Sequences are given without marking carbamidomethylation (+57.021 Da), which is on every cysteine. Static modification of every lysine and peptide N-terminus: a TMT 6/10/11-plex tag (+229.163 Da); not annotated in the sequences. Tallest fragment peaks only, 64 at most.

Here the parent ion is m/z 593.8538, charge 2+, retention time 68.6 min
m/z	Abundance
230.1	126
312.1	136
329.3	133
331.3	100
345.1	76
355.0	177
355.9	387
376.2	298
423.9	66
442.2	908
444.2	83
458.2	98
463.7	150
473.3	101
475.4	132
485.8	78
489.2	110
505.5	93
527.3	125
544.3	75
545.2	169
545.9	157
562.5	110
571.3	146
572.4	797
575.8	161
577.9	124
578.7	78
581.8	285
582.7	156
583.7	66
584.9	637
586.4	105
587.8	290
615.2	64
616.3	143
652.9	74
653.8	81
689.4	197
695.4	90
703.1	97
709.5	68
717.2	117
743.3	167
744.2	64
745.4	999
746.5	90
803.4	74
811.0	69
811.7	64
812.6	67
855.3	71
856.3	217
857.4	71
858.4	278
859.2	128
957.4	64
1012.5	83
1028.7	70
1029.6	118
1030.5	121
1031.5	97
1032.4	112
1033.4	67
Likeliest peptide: TITAEIPGR
Match confidence: very strong, 99%
Alternative assignments: none
Formula: C49[13C]4H92N13[15N]O16 | Bond coverage: 7 of 8 | Protein: Protein ARK2N (Ark2n, Q8BH50) | Location: 232-240 | Residues whose order the peaks leave open: P7-G8
Fragment ions: 312.1 y3-NH3; 331.3 b1; 442.2 y4; 444.2 b2; 527.3 b3-H2O; 545.2 b3; 571.3 y5; 584.9 precursor-H2O++; 616.3 b4; 743.3 y7; 744.2 y7 iso1; 745.4 b5; 746.5 b5 iso1; 856.3 y8; 857.4 y8 iso1; 858.4 b6; 1012.5 b8

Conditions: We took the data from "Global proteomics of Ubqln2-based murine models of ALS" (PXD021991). Species listed for the study: Homo sapiens and Mus musculus. Protein digestion was performed with trypsin. Tandem mass spectra were obtained by CID. Fragment tolerance: 0.5 m/z.